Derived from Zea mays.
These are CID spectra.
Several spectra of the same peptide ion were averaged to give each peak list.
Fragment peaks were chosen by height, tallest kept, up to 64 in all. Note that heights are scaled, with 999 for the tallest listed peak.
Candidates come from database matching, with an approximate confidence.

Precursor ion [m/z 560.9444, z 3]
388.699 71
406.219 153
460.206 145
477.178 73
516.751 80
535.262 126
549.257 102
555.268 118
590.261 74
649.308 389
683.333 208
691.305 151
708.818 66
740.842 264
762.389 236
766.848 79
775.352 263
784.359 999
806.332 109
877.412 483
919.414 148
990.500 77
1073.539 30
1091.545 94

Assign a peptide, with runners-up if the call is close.
ISDHHTIDLNETGTK
P(correct): 0.99
Not ruled out: nothing close

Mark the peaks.
406.22 is y4, 535.26 is y5 +E, 649.31 is y6 +N, 762.39 is y7 +L, 877.41 is y8 +D, 990.50 is y9 +I, 1091.55 is y10 +T, 683.33 is y12++ +HH, 740.84 is y13++ +D, 784.36 is y14++ +S, 590.26 is b5, 691.31 is b6 +T, 919.41 is b8 +ID, 460.21 is b8++, 516.75 is b9++ +L, 1073.54 is y10-H2O, 775.35 is y14-H2O++, 708.82 is b13-NH3++, 555.27 is prec-NH3+++, 477.18 is SDHH internal

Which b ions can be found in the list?
b5, b6, b8 and b9.

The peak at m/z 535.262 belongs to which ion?
At m/z 535.262: y5, corresponding to the last 5 residues (ETGTK), charge 1+.